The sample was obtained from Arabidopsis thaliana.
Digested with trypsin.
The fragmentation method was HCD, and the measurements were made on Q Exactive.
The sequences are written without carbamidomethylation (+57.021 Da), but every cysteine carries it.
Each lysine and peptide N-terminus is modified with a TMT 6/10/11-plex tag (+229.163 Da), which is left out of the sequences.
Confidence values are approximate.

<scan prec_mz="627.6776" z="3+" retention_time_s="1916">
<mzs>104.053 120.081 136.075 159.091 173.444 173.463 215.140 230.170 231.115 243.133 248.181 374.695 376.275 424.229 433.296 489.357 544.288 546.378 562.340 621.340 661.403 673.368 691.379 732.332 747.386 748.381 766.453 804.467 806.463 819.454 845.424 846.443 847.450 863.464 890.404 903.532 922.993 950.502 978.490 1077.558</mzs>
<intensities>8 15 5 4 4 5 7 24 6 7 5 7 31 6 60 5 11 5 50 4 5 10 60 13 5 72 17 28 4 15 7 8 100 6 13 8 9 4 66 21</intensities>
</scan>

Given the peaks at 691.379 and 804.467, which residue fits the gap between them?
The peaks are 113.088 apart, matching leucine or isoleucine (L/I) with residue mass 113.084.

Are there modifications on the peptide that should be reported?
The answer is no.

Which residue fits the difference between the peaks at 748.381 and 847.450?
Delta = 99.069; match: valine (V) (residue mass 99.068).

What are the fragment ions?
376.275	y1
433.296	y2
562.340	y3
691.379	y4
804.467	y5
903.532	y6
544.288	b3
748.381	b5
847.450	b6
978.490	b7
1077.558	b8
673.368	y4-H2O
819.454	a6
215.140	LE-CO internal
231.115	VM internal
243.133	LE internal
104.053	Imm-M
120.081	Imm-F
230.170	cleaved tag

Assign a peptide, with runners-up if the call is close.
{"ANEFGVMVLEEGK": "99%"}